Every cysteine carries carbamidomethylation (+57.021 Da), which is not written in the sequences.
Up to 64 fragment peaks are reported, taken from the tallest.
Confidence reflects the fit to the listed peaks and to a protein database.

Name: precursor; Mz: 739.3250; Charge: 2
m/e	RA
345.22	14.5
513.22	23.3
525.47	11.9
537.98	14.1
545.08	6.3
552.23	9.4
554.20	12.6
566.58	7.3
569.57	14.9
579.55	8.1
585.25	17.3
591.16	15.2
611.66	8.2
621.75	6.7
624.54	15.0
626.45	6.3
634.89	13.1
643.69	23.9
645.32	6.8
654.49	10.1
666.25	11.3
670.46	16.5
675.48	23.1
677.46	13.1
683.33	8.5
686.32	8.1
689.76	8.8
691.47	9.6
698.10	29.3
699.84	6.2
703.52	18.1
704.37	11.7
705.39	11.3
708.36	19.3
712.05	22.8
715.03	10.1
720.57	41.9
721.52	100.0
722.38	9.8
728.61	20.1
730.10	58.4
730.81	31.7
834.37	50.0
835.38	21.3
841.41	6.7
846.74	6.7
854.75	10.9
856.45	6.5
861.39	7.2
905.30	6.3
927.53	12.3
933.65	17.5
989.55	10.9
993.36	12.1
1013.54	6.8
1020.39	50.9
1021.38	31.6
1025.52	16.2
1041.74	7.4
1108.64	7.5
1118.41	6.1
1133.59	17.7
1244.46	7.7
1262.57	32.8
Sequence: SQELSVNEGDDER, probability 99%
Modified residues: none; Calculated monoisotopic mass: 1476.6328 Da; Precursor mass error: +1.8 ppm; Bonds covered: 7 of 12; From protein: Proteasome activator subunit 4 (KP509_17G047600, A0A8T2SXY5); Location: 1528-1540; Taxon: Ceratopteris richardii; Order not shown by the fragments: S1-Q2, G9-R13
Marked peaks:
| m/z | ion |
|---|---|
| 591.16 | y5 |
| 720.57 | y6 |
| 834.37 | y7 |
| 933.65 | y8 |
| 1020.39 | y9 |
| 1133.59 | y10 |
| 1262.57 | y11 |
| 345.22 | b3 |
| 545.08 | b5 |
| 1244.46 | y11-H2O |
| 626.45 | b6-H2O |
| 927.53 | b9-NH3 |
| 730.10 | parent-H2O 2+ |
| 835.38 | y7 isotope |
| 1021.38 | y9 isotope |

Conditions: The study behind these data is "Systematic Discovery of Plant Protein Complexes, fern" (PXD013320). This one is from Ceratopteris richardii. Conditions of this sample: run type: fraction series; material: frond extract; extract: native extract, size exclusion chromatography. Proteins were digested with trypsin. The spectra were recorded on Orbitrap Fusion. MS2 resolution: low (0.5 m/z tolerance).